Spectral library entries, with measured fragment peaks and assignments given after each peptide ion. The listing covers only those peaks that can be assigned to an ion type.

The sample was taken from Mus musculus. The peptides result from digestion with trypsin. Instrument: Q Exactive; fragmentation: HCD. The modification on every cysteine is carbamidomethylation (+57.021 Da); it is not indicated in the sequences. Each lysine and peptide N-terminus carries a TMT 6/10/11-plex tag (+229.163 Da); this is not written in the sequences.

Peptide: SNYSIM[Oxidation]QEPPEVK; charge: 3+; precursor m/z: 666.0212
'101.072','16' immonium Q
'102.056','10' immonium E
'199.108','26' internal-EP-CO
'227.103','42' internal-EP
'230.170','71' whole tag
'240.098','11' internal-QE-H2O
'258.109','15' internal-QE
'276.102','23' internal-M[Oxidation]Q
'324.155','10' internal-EPP
'351.224','67' y4 2+
'376.276','89' y1
'399.750','100' y5 2+
'405.145','10' internal-M[Oxidation]QE
'431.246','17' b2
'475.345','74' y2
'566.314','14' a3
'586.376','10' y3-H2O
'594.308','30' b3
'604.388','48' y3
'653.344','10' a4
'663.331','30' b4-H2O
'681.341','67' b4
'701.441','59' y4
'766.429','10' a5
'776.411','11' b5-H2O
'794.425','42' b5
'798.493','55' y5
'877.461','10' b6-CH4SO
Estimated confidence: confident

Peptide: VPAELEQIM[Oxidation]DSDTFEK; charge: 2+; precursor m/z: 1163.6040
'141.102','4' internal-PA-CO
'169.097','7' internal-PA
'201.087','2' internal-AE
'230.170','100' whole tag
'298.140','10' internal-PAE
'301.244','33' a1
'329.239','33' b1
'376.276','17' y1
'411.224','5' internal-PAEL
'497.329','3' b3
'505.319','7' y2
'540.267','3' internal-PAELE
'598.378','2' a4
'626.371','8' b4
'652.388','5' y3
'668.328','3' internal-PAELEQ
'739.453','2' b5
'753.434','11' y4
'868.505','3' b6
'955.494','8' y6
'996.556','4' b7
'1070.520','2' y7
'1131.595','2' p-CH4SO 2+
'1132.099','3' p-CH4SO 2+ 13C
'1153.556','6' y8-CH4SO
Estimated confidence: confident